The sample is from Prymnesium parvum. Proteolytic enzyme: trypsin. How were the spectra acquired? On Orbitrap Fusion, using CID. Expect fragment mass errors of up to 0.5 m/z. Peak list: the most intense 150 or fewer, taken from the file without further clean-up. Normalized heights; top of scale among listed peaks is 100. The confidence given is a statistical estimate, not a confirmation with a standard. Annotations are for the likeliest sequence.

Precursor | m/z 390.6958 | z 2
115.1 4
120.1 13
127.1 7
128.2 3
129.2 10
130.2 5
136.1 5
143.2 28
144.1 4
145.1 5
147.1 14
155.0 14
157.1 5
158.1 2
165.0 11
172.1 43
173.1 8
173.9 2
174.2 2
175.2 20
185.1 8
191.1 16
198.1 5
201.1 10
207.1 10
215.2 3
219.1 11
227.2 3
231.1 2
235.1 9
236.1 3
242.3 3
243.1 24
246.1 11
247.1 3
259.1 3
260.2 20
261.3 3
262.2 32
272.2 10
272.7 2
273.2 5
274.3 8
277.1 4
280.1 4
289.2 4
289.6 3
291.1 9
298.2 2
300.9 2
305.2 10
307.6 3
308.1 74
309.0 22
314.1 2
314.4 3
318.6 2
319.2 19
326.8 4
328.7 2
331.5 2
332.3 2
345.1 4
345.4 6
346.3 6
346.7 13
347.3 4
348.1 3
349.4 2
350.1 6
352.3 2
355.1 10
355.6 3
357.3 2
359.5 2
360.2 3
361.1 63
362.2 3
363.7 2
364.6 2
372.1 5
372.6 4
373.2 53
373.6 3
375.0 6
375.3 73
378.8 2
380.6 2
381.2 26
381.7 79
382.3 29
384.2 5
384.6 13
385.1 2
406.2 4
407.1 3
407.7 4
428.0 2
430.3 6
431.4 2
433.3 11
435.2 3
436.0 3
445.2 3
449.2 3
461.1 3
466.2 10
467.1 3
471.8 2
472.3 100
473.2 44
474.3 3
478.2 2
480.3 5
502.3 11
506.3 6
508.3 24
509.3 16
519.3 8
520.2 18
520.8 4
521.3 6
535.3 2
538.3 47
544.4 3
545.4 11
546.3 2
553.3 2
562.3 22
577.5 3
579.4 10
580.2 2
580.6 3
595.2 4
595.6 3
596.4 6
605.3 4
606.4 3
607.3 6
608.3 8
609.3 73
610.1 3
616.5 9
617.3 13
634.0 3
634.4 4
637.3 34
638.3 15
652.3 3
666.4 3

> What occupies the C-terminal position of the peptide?
K = lysine.

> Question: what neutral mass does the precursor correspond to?
M = (m/z − 1.00728) × 2 = 779.377 Da.

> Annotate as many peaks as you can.
147.1 is y1, 262.2 is y2, 375.3 is y3, 538.3 is y4, 609.3 is y5, 305.2 is y5^2, 172.1 is b2, 243.1 is b3, 406.2 is b4, 519.3 is b5, 634.4 is b6, 129.2 is y1-H2O, 155.0 is b2-NH3, 617.3 is b6-NH3, 381.7 is parent-H2O^2, 136.1 is Imm-Y

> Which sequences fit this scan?
GNAYLDK - almost certain

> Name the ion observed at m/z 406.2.
At m/z 406.2 the ion is b4, which denotes the first 4 residues (GNAY), charge 1+.

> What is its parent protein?
peptidylprolyl isomerase (AB1Y20_004552, A0AB34IYF0), residues 167 to 173.

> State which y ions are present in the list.
y1, y2, y3, y4 and y5.

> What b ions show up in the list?
b2, b3, b4, b5 and b6.